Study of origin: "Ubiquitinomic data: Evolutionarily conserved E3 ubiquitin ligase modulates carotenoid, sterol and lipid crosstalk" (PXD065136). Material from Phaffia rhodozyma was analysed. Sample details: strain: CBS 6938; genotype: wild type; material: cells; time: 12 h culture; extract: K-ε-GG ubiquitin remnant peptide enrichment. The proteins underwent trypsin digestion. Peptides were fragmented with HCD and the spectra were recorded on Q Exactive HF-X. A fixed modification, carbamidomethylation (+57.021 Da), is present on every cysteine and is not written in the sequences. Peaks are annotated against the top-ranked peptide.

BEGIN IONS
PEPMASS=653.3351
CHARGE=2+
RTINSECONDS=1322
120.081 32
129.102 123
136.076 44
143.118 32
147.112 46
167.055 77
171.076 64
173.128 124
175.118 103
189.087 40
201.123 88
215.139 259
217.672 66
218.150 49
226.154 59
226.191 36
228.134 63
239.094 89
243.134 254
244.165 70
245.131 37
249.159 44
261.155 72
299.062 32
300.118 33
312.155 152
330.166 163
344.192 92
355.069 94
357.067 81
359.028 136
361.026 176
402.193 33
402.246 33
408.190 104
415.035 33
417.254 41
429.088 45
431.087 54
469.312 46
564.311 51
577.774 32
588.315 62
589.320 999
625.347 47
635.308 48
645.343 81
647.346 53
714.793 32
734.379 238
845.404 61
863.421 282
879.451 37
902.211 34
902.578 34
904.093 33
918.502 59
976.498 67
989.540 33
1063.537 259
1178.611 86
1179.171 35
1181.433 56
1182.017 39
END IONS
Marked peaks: [(175.118, "y1"), (215.139, "a2"), (243.134, "b2"), (312.155, "b3-H2O"), (330.166, "b3"), (417.254, "y2"), (647.346, "y4"), (734.379, "y5"), (845.404, "y6-H2O"), (863.421, "y6"), (976.498, "y7"), (1063.537, "y8")]
Suggested sequence: LESIESTEK[+114.0429]R (prob. 99%)
Chemical formula: C53H92N16O22 | Calculated mass: 1304.6572 Da | Mass error: -1.2 ppm | Share of listed intensity explained: 32% | Backbone bonds with an ion: 7 of 9 | Protein: Uncharacterized protein (A0A0F7SG96) | Position in protein: 315-324 | Taxon: Phaffia rhodozyma | Observed mass: 1304.656 Da | Order taken from the database: L1-E2, T7-E8